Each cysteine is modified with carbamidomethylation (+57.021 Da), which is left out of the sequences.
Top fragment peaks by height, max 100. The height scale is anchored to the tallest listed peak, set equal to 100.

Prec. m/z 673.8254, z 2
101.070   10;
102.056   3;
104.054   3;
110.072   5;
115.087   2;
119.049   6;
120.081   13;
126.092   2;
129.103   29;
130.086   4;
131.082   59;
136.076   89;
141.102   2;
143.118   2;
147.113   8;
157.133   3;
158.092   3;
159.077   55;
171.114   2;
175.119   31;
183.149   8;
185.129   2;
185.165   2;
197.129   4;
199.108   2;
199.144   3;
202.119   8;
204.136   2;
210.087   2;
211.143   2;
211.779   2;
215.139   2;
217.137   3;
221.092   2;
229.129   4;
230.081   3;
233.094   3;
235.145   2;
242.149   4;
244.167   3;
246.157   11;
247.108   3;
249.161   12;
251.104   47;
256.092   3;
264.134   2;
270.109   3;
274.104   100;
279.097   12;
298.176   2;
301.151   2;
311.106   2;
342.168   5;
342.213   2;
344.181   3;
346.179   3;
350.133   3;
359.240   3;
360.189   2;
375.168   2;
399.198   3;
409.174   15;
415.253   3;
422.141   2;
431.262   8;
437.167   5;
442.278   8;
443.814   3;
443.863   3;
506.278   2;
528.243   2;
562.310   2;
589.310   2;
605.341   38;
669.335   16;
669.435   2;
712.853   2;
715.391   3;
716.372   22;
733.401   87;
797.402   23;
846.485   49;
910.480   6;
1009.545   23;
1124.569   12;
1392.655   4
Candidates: {"SADYIQYM(+15.99)LAR": "99%"}
Chemical formula: C59H91N15O19S | Calculated monoisotopic mass: 1345.6336 Da | Mass error: +1.9 ppm | Observed mass: 1345.636 Da | Order not fixed by the main ion series: S1-A2
Fragment annotation: 101.070 is immonium Q, 104.054 is immonium M, 131.082 is a_2, 136.076 is immonium Y, 157.133 is internal LA-CO, 158.092 is y_1-NH3, 159.077 is b_2, 175.119 is y_1, 185.129 is internal LA, 229.129 is y_2-NH3, 242.149 is internal IQ, 246.157 is y_2, 251.104 is internal DY-CO, 256.092 is b_3-H2O, 274.104 is b_3, 279.097 is internal DY, 311.106 is internal YM(+15.99), 342.213 is y_3-NH3, 350.133 is internal ADY, 359.240 is y_3, 399.198 is y_6++, 409.174 is a_4, 437.167 is b_4, 442.278 is y_4-CH4SO, 506.278 is y_4, 605.341 is y_5-CH4SO, 669.335 is y_5, 733.401 is y_6-CH4SO, 797.402 is y_6, 846.485 is y_7-CH4SO, 910.480 is y_7, 1009.545 is y_8-CH4SO, 1124.569 is y_9-CH4SO

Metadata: The digestion used trypsin. Acquisition instrument: Q Exactive.